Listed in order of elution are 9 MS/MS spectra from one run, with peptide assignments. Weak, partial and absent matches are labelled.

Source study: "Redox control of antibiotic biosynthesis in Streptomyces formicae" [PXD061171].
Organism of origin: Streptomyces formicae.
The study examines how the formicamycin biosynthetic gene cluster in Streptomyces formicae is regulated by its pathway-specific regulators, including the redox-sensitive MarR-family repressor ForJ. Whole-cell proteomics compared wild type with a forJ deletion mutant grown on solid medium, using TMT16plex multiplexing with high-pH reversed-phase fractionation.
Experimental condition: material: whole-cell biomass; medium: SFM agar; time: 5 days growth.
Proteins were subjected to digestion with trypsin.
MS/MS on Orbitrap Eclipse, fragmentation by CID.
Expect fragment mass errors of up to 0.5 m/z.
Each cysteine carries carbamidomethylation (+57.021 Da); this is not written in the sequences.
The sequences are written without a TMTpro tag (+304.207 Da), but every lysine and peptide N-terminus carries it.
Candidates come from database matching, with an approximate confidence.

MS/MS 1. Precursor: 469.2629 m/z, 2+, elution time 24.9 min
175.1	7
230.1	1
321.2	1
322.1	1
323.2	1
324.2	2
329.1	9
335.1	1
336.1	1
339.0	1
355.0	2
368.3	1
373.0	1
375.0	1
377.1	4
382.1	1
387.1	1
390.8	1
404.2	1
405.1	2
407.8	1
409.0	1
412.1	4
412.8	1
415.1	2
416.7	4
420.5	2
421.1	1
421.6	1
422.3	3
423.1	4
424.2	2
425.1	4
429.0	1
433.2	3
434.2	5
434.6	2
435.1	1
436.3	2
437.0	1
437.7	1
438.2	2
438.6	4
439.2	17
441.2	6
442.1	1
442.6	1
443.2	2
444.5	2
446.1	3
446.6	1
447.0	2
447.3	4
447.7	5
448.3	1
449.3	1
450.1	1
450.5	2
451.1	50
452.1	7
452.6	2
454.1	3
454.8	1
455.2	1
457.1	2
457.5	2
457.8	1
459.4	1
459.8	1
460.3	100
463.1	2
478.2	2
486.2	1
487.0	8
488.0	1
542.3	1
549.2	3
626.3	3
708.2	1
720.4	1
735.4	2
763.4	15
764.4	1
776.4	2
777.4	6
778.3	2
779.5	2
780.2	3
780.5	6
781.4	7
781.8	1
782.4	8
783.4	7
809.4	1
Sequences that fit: no peptide assigned

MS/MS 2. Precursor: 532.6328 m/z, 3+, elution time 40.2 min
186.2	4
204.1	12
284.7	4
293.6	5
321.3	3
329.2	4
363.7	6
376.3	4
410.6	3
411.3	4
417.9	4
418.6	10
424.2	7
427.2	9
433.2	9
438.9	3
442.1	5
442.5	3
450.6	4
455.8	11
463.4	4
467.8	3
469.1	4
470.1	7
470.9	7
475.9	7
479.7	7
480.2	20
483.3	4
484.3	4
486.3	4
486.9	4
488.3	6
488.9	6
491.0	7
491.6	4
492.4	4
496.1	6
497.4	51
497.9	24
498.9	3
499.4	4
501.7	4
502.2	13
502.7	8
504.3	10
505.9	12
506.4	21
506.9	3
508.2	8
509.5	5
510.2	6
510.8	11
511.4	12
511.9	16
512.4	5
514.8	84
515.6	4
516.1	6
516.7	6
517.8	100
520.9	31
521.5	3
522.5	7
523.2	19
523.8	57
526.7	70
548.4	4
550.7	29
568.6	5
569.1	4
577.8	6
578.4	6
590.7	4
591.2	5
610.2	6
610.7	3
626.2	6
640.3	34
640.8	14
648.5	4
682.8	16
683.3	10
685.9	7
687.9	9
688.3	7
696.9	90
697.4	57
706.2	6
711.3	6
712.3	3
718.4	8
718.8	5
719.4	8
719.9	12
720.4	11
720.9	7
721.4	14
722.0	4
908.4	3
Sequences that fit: unassigned

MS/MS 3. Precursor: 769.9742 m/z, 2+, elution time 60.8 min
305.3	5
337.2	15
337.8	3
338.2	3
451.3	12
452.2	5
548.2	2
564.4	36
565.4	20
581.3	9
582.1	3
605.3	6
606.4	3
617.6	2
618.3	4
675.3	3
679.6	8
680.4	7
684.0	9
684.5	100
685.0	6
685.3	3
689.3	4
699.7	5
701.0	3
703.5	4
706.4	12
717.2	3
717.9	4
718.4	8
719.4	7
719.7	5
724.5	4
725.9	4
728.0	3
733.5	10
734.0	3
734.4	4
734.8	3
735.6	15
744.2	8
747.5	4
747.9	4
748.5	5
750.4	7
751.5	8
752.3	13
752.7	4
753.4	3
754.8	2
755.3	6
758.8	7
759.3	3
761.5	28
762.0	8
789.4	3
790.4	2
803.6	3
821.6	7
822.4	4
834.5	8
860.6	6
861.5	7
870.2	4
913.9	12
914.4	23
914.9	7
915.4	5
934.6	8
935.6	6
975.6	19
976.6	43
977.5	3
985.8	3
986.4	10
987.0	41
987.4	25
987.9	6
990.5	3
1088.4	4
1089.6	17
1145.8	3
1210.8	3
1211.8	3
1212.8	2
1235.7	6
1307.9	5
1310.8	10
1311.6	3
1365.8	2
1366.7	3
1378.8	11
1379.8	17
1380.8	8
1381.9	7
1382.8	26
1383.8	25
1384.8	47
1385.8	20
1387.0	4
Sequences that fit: unidentified

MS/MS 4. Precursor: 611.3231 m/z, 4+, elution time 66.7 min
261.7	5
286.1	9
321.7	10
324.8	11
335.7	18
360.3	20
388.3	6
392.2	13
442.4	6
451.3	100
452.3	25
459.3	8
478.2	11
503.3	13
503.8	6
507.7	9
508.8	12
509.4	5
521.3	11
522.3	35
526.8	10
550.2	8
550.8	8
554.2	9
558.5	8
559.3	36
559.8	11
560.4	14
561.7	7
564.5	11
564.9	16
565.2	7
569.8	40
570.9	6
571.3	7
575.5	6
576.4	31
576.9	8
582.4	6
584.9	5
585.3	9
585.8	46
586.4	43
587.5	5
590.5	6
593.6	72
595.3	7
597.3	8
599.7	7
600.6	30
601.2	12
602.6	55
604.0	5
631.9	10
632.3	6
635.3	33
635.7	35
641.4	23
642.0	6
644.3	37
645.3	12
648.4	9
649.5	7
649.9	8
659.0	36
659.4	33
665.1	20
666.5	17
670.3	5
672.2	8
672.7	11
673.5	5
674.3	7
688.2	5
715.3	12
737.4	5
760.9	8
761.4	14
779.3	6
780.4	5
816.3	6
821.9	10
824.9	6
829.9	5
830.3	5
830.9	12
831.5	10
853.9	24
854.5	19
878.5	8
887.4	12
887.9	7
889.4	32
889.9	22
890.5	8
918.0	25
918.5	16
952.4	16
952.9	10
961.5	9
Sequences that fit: unknown

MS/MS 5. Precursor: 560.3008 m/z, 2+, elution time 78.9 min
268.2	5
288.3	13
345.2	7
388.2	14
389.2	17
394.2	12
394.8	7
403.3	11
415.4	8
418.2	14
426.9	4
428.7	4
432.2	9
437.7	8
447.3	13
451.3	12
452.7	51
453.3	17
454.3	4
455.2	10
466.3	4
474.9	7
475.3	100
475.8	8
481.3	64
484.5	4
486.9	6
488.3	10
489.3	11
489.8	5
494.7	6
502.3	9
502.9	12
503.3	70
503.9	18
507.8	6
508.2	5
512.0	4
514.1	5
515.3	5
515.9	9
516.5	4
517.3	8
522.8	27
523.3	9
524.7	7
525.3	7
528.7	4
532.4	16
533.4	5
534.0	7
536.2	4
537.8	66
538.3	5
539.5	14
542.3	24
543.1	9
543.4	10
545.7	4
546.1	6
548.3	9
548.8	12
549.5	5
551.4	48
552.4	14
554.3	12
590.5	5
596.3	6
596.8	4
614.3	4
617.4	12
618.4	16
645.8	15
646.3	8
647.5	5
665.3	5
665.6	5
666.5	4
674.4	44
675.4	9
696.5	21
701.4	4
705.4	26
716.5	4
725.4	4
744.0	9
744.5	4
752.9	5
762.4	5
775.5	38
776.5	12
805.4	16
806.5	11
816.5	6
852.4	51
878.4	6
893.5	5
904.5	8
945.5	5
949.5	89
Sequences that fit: no peptide assigned

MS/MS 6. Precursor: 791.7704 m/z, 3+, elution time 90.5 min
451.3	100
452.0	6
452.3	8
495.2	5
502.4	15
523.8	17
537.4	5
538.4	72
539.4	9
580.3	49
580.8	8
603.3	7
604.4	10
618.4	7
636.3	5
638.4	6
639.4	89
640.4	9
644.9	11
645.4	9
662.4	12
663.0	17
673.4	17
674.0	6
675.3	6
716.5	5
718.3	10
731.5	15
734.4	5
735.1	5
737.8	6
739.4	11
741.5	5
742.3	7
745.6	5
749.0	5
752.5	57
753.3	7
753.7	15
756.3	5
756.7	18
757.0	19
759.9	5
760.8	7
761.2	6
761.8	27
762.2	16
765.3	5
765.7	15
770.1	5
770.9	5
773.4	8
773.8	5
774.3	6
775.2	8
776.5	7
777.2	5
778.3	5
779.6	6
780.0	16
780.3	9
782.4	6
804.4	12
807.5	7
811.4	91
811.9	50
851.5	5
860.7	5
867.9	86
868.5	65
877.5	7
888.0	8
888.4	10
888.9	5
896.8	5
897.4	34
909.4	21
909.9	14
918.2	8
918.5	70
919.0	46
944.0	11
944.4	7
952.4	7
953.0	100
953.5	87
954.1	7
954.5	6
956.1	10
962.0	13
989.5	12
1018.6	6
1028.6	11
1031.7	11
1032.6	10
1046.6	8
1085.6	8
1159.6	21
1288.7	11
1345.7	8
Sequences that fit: no peptide assigned

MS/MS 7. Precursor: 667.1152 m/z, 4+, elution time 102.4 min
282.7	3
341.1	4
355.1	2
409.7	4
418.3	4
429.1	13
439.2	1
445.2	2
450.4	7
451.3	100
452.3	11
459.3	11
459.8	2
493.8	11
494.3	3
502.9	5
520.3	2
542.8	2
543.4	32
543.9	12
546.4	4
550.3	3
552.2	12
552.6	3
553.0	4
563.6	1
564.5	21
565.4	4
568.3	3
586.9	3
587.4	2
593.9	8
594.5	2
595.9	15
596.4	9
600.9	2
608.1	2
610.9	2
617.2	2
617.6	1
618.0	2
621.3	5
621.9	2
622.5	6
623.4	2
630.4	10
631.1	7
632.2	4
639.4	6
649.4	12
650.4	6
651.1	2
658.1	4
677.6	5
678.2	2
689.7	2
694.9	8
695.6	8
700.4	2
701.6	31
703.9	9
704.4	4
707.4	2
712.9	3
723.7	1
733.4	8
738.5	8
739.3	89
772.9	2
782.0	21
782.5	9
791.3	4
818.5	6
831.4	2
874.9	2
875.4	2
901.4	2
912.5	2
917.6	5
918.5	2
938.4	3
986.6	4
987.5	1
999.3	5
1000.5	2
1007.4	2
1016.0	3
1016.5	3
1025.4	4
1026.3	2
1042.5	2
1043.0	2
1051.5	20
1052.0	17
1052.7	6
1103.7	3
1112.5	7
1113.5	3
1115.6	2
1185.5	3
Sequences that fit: unidentified

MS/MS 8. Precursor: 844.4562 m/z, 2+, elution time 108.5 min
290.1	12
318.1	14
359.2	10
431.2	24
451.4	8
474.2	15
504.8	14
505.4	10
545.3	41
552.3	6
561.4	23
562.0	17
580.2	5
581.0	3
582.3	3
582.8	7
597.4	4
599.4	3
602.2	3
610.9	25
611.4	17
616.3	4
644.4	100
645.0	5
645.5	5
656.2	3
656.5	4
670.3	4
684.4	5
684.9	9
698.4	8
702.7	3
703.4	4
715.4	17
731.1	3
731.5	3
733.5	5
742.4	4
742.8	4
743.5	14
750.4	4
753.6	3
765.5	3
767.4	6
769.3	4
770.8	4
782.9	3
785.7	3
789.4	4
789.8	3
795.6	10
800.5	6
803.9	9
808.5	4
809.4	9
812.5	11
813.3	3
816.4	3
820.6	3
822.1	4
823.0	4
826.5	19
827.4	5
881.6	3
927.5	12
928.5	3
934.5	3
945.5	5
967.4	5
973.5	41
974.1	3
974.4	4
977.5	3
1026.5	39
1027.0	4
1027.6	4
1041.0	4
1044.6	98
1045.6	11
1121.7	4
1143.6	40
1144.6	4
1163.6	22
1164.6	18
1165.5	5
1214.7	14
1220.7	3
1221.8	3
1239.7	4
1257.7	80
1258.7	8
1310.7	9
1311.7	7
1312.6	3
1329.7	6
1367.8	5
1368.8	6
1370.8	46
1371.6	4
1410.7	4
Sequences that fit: unknown

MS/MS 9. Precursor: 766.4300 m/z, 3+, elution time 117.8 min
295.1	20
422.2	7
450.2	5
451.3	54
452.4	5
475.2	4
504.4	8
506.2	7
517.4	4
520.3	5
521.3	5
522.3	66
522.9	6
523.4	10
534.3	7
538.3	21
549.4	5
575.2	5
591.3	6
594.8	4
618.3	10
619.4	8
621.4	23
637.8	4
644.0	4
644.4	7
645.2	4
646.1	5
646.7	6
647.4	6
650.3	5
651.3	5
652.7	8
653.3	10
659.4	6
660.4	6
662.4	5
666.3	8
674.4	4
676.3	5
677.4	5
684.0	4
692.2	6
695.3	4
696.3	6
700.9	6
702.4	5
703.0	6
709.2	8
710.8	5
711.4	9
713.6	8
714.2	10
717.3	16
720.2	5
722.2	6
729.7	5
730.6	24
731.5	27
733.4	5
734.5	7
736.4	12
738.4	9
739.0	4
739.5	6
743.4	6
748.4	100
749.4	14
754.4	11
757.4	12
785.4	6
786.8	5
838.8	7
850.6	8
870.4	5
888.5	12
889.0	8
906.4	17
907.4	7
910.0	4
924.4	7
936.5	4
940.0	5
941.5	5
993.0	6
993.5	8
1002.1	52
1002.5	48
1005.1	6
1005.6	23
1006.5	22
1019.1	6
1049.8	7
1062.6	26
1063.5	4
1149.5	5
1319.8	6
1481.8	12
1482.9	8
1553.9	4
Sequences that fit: unknown